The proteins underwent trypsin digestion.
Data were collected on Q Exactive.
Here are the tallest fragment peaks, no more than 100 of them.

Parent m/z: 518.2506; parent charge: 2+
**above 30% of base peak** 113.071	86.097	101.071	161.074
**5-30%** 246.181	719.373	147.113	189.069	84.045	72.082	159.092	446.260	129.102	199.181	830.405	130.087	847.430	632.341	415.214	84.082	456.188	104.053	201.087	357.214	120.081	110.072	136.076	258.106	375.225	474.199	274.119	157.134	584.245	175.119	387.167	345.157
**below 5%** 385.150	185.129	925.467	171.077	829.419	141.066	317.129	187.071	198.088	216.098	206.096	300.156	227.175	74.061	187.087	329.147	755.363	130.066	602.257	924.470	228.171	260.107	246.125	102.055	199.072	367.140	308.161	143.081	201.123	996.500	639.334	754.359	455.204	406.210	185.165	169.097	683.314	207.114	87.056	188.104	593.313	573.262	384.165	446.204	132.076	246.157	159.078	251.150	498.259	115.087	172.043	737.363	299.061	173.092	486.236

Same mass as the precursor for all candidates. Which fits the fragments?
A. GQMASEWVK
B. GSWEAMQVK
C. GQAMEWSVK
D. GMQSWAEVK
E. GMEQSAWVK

GMQSWAEVK, option D.

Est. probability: 99%
Assignments: immonium Q 101.071, a2 161.074, y2 246.181, y6 719.373, y1 147.113, b2 189.069, immonium E-H2O 84.045, immonium V 72.082, immonium W 159.092, y4 446.260, y1-H2O 129.102, y7-NH3 830.405, y1-NH3 130.087, y7 847.430, y5 632.341, y7-H2O++ 415.214, immonium K-NH3 84.082, immonium M 104.053, y3-H2O 357.214, y3 375.225, int(SWAE) 474.199, int(WAE) 387.167, int(SWA) 345.157, y7-H2O 829.419, b3 317.129, int(AEV) 300.156, y2-H2O 228.171, immonium E 102.055, y5-NH3++ 308.161, int(WAEV) 486.236